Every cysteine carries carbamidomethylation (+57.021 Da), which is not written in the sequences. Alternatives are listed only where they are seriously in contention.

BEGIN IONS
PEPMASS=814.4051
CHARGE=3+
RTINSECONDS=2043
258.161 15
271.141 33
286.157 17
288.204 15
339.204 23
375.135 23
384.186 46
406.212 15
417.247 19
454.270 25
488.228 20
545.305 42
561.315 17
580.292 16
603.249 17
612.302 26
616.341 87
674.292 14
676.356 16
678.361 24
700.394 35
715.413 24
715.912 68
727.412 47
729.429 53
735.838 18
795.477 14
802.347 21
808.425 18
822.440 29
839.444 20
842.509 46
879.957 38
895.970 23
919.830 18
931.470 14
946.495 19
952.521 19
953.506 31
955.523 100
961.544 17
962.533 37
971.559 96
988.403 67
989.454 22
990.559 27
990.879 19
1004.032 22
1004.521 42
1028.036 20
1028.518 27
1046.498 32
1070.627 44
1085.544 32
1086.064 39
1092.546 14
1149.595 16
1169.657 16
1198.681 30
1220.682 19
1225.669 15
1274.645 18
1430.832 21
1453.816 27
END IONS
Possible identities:
1. CVDLDAQGEPSAQVELLAQEIR | 0.99
Chemical formula: C102H169N29O38S
Calculated monoisotopic mass: 2440.1904 Da
Error: +1.3 ppm
Bonds covered: 14 of 21
From protein: Non-ribosomal peptide synthase/polyketide synthase (MXAN_4299, Q1D4E9)
Position in protein: 2521-2542
Taxon: Myxococcus xanthus
Neutral mass: 2440.193 Da
Explained peaks:
y8: 971.559
y5: 616.341
b9: 988.403
y6: 729.429
y13++: 727.412
y7: 842.509
y9: 1070.627
y4: 545.305
y10: 1198.681
y13: 1453.816
int(PSAQVE): 612.302
b3: 375.135
b7: 802.347
y3: 417.247
b5: 603.249
y2: 288.204
b6: 674.292

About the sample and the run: Taxonomy: Myxococcus xanthus DK 1622. Experimental condition: strain: DK1622 background; material: cells. The peptides come from proteins digested with trypsin. Which instrument and fragmentation? Orbitrap Exploris 480 and HCD.